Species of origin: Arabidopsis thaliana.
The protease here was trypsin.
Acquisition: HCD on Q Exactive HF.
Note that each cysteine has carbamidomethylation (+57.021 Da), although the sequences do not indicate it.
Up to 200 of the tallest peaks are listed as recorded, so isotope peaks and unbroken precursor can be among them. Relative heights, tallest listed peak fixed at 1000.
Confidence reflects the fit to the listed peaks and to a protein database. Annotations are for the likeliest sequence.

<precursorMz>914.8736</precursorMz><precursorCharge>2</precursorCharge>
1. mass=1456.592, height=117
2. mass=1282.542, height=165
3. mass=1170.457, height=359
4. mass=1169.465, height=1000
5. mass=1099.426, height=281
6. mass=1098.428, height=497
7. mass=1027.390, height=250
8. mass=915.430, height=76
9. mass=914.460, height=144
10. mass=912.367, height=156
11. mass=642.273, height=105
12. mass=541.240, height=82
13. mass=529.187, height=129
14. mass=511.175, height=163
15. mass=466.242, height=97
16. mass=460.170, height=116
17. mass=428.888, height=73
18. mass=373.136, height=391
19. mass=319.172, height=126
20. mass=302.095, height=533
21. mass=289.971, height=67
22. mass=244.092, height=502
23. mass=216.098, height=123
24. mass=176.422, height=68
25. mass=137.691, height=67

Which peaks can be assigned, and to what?
1169.47 y11
244.09 b2
1098.43 y10
373.14 b3
1099.43 y10 isotope
1027.39 y9
1282.54 y12
912.37 y8
529.19 b5-H2O
319.17 y3
216.10 a2
1456.59 y14
460.17 b4
642.27 b6-H2O
466.24 y4

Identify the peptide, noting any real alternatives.
NEESSIAADNGCDFSGR
Conf.: 99%

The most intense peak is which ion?
It is y11 at m/z 1169.465: the last 11 residues (AADNGCDFSGR), charge 1+.

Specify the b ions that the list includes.
b2, b3 and b4.

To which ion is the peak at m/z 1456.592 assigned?
That's y14 at m/z 1456.592, in other words the last 14 residues (SSIAADNGCDFSGR), charge 1+.